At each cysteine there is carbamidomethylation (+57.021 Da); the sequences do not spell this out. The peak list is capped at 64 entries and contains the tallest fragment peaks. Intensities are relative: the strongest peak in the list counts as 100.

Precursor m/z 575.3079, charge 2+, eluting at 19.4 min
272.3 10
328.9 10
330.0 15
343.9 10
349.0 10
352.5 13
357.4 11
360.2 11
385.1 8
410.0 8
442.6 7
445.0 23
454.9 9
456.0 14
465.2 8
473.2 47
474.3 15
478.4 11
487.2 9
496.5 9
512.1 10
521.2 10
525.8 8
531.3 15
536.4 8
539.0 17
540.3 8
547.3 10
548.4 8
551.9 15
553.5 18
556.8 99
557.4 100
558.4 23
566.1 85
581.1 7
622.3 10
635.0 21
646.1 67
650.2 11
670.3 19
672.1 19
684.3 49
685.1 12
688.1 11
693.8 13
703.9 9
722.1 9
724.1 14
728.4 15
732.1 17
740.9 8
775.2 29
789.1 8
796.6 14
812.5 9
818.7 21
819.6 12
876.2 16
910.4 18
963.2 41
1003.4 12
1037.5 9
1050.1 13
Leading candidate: VSSTELSEAVK
Match probability: 99%
Not ruled out: nothing close
Mass error: +7.6 ppm
Share of listed intensity explained: 25%
Bonds covered: 6 of 10
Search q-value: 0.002
Source protein: Redox-sensing transcriptional repressor Rex (rex, A0A2T5I8B5)
Location: 32-42
Neutral mass: 1148.601 Da
Order taken from the database: L6-V10
Annotation:
272.3 10 unassigned
328.9 10 unassigned
330.0 15 unassigned
343.9 10 unassigned
349.0 10 unassigned
352.5 13 unassigned
357.4 11 unassigned
360.2 11 unassigned
385.1 8 unassigned
410.0 8 unassigned
442.6 7 unassigned
445.0 23 unassigned
454.9 9 unassigned
456.0 14 unassigned
465.2 8 unassigned
473.2 47 y9-H2O 2+
474.3 15 unassigned
478.4 11 unassigned
487.2 9 unassigned
496.5 9 unassigned
512.1 10 unassigned
521.2 10 unassigned
525.8 8 y10 2+
531.3 15 unassigned
536.4 8 unassigned
539.0 17 unassigned
540.3 8 unassigned
547.3 10 unassigned
548.4 8 unassigned
551.9 15 unassigned
553.5 18 unassigned
556.8 99 unassigned
557.4 100 unassigned
558.4 23 unassigned
566.1 85 precursor-H2O 2+
581.1 7 unassigned
622.3 10 unassigned
635.0 21 unassigned
646.1 67 y6
650.2 11 unassigned
670.3 19 unassigned
672.1 19 unassigned
684.3 49 unassigned
685.1 12 unassigned
688.1 11 unassigned
693.8 13 unassigned
703.9 9 unassigned
722.1 9 unassigned
724.1 14 unassigned
728.4 15 unassigned
732.1 17 unassigned
740.9 8 unassigned
775.2 29 y7
789.1 8 unassigned
796.6 14 unassigned
812.5 9 unassigned
818.7 21 unassigned
819.6 12 unassigned
876.2 16 y8
910.4 18 unassigned
963.2 41 y9
1003.4 12 b10
1037.5 9 unassigned
1050.1 13 unassigned

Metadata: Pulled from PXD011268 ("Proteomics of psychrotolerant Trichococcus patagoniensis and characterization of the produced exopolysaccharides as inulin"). Taxon: Trichococcus patagoniensis. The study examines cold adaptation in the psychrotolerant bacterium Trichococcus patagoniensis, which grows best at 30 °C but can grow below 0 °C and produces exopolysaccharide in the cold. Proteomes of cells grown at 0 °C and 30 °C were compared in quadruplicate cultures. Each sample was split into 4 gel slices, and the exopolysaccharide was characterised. The sample: strain: DSM 18806T; material: cells; treatment: growth at 0 °C; extract: French press lysate, in-gel tryptic digest; fraction: gel slice d. The proteins underwent trypsin digestion. Measured on LTQ Orbitrap (CID). Low-resolution MS/MS; allow 0.5 m/z on fragment masses.